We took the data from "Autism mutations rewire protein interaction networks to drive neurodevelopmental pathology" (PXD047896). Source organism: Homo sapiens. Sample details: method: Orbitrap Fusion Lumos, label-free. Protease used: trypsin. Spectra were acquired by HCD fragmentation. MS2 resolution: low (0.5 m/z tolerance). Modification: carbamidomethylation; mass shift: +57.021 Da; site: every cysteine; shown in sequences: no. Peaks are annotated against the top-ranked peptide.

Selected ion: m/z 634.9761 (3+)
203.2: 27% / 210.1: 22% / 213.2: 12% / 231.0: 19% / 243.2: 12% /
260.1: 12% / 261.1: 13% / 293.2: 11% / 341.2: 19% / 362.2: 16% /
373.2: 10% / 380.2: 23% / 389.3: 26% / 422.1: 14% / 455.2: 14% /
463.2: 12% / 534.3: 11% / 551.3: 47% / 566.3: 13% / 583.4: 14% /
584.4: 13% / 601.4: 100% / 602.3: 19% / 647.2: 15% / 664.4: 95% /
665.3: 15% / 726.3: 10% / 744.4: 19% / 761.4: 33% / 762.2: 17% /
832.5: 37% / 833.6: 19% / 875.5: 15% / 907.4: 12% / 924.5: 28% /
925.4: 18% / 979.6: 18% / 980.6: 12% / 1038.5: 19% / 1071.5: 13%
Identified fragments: y2-H2O = 243.2, y2 = 261.1, y3 = 389.3, b3 = 422.1, b4-NH3 = 534.3, b4 = 551.3, y5-H2O = 583.4, y5 = 601.4, y5 isotope = 602.3, b5-NH3 = 647.2, b5 = 664.4, b5 isotope = 665.3, b6-NH3 or y6-NH3 = 744.4, y6 or b6 = 761.4, b7 = 832.5, b7 isotope = 833.6, y7-NH3 = 907.4, y7 = 924.5, y7 isotope = 925.4, b8 = 979.6, b8 isotope = 980.6, y8 = 1071.5
Best match: (+43.01)-QLHEIPAFYCPDKNK (90%)
Formula: C85H127N23O25S
Precursor mass error: -1.5 ppm
Explained intensity: 67%
Bond coverage: 8 of 14
Protein match: Protein FAM117B (FAM117B, Q6P1L5)
Position in protein: 487-501
Taxon: Homo sapiens
Residues the ladder does not order: Q1-H3, P6-A7, Y9-C10, P11-D12, N14-K15